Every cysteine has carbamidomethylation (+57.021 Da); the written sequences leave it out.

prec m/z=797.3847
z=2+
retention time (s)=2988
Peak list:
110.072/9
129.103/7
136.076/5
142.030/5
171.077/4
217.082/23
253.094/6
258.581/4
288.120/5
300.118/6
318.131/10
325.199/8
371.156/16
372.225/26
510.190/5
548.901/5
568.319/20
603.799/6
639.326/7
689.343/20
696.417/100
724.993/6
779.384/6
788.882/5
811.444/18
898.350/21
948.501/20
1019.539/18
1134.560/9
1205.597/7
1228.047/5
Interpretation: TDTAADAHDPARPGAK [0.99]
Precursor mass error: +0.3 ppm | Cleavages seen: 9 of 15 | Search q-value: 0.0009 | Termini: one end was not made by the enzyme | Stretches of unproven order: T1-D2, P10-R12, P13-K16
Explained peaks: 696.417 (y7); 372.225 (y4); 217.082 (b2); 898.350 (b9); 689.343 (y14(2+)); 948.501 (y9); 811.444 (y8); 1019.539 (y10); 371.156 (b4-H2O); 318.131 (b3); 1134.560 (y11); 110.072 (H immonium); 325.199 (PAR internal); 1205.597 (y12); 129.103 (y1-H2O); 253.094 (HD internal); 300.118 (b3-H2O); 288.120 (DTA internal); 788.882 (prec-NH3(2+))

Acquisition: The study covers Homo sapiens and Mus musculus. The study profiles the proteome of exosomes and exomeres from cancer cell lines, tissue explants, plasma and other bodily fluids to find pan-exosome markers and cancer-specific exosomal protein biomarkers. Sample conditions: material: exosomes from cell culture supernatant; extract: sequential ultracentrifugation, tryptic digest. Digestion protease: trypsin. The fragmentation method was HCD.